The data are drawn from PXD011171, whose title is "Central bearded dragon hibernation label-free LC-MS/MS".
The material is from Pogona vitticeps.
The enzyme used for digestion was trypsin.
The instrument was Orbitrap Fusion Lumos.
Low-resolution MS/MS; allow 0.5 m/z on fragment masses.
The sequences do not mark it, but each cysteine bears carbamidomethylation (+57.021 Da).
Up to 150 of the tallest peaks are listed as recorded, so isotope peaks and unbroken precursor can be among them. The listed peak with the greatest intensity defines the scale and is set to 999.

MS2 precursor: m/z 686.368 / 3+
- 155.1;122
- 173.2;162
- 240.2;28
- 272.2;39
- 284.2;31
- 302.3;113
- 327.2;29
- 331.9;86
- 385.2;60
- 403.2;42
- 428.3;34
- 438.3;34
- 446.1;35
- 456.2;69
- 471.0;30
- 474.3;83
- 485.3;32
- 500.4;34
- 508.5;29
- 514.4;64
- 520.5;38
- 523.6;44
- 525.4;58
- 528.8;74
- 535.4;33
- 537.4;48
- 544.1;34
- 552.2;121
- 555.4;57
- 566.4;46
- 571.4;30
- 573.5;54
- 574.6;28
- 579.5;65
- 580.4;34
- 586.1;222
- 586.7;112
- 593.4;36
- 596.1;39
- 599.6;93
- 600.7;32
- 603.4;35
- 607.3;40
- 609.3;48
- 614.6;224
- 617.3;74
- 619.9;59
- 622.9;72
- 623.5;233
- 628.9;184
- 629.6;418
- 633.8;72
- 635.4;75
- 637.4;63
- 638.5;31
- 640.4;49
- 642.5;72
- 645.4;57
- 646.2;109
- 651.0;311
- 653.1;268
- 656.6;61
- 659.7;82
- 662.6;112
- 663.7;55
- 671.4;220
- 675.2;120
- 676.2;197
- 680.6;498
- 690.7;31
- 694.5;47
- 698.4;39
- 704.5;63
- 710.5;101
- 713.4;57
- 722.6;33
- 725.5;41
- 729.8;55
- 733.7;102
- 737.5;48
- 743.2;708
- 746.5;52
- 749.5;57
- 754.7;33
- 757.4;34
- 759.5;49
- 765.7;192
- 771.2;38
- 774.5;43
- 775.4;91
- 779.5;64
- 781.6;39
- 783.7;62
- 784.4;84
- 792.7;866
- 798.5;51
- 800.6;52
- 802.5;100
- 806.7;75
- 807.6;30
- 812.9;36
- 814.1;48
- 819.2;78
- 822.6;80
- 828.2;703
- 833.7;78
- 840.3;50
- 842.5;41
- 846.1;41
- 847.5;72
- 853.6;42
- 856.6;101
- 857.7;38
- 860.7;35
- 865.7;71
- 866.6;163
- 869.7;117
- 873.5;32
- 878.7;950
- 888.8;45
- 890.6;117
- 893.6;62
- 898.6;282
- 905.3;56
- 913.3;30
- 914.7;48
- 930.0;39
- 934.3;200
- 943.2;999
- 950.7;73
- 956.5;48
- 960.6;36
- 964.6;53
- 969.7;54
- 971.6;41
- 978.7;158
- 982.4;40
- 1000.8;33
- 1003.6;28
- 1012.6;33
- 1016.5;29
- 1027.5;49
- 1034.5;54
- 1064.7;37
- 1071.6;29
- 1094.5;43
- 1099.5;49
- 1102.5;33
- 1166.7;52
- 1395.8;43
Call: TAETAVEKTVHVEHPRPR, probability 99%
Modifications: none; Molecular formula: C88H145N29O28; Theoretical neutral mass: 2056.0814 Da; Source protein: Titin (TTN, A0ABM5EUM0); Observed mass: 2056.082 Da; Stretches of unproven order: E7-K8, T9-V10, V12-E13, P17-R18
Assigned peaks: 155.1 b2-18, 173.2 b2, 272.2 y2, 302.3 b3, 331.9 y5(2+), 403.2 b4, 428.3 y3, 474.3 b5, 525.4 y4, 586.1 y15(3+), 614.6 y10(2+), 653.1 y17(3+), 662.6 y5, 663.7 y5+i, 680.6 parent-18(3+), 743.2 y12(2+), 792.7 y13(2+), 828.2 y14(2+), 869.7 y15-18(2+), 878.7 y15(2+), 890.6 y7, 943.2 y16(2+), 978.7 y17(2+), 1027.5 y8, 1395.8 b13